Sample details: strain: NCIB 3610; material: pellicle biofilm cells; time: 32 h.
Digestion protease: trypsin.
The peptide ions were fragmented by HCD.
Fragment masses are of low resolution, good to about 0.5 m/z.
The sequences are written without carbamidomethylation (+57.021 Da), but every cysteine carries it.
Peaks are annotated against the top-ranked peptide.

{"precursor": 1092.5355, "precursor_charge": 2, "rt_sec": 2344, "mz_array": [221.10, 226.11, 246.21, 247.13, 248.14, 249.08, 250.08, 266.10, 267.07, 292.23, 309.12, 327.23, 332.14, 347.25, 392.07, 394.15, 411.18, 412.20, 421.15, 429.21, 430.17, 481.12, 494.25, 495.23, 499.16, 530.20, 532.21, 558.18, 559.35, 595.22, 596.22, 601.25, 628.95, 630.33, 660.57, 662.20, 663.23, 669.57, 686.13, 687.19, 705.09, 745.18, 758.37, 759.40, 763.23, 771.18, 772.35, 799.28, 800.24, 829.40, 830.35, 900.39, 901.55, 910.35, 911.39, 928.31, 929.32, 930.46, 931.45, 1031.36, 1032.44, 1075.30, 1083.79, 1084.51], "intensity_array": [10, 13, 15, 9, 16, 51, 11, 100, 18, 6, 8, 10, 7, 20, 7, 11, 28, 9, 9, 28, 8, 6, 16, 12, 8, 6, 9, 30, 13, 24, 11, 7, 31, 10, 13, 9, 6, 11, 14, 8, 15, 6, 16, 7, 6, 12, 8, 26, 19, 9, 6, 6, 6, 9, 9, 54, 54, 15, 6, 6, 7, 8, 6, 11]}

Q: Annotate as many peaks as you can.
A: 246.21 = y2 +VK; 347.25 = y3 +T; 494.25 = y4 +F; 595.22 = y5 +T; 758.37 = y6 +Y; 829.40 = y7 +A; 1031.36 = y9 +TT; 628.95 = y11^2+ +PQ; 266.10 = b2 +HQ; 429.21 = b3 +Y; 558.18 = b4 +E; 686.13 = b6 +AG; 799.28 = b7 +L; 928.31 = b8 +E; 248.14 = b2-H2O; 249.08 = b2-NH3; 411.18 = b3-H2O; 910.35 = b8-H2O; 911.39 = b8-NH3; 530.20 = a4; 601.25 = a5; 900.39 = a8; 430.17 = b3 isotope; 559.35 = b4 isotope; 596.22 = y5 isotope; 687.19 = b6 isotope; 759.40 = y6 isotope; 830.35 = y7 isotope

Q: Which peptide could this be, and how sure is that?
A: HQYEAGLEPQTTAYTFTVK
Match confidence: confident

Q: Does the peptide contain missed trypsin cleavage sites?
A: Missed sites: 0.

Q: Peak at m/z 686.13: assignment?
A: The peak at m/z 686.13 comes from b6, that is, the first 6 residues (HQYEAG), charge 1+.

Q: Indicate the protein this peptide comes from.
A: D-alanine aminotransferase (dat, O07597), residues 100 to 118.

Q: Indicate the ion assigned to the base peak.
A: m/z 266.10 represents b2, namely the first 2 residues (HQ), charge 1+.